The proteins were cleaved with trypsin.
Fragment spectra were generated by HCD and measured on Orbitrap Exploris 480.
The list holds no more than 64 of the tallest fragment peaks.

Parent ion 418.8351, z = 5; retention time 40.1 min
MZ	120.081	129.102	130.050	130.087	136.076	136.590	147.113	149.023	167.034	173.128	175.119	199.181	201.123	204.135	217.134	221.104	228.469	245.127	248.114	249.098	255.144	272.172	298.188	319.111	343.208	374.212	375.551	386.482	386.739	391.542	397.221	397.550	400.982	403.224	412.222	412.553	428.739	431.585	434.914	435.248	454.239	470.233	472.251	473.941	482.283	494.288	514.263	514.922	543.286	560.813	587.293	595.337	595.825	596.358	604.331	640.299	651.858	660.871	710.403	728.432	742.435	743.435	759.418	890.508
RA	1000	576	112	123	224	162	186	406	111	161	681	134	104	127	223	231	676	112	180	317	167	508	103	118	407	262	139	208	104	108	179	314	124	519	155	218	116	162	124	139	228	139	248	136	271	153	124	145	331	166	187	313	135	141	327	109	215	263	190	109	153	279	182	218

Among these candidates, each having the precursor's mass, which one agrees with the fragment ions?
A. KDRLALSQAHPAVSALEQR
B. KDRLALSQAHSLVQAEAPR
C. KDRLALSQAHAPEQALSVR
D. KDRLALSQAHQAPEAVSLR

B
Matched b and y fragment ions: 3 for A, 13 for B, 3 for C and 3 for D.

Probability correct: 0.99
Annotation:
175.119,y1 +R
272.172,y2 +P
136.590,y2++
343.208,y3 +A
472.251,y4 +E
543.286,y5 +A
560.813,b10++
374.212,b10+++
604.331,b11++ +S
403.224,b11+++
660.871,b12++ +L
710.403,b13++ +V
473.941,b13+++
255.144,y2-NH3
454.239,y4-H2O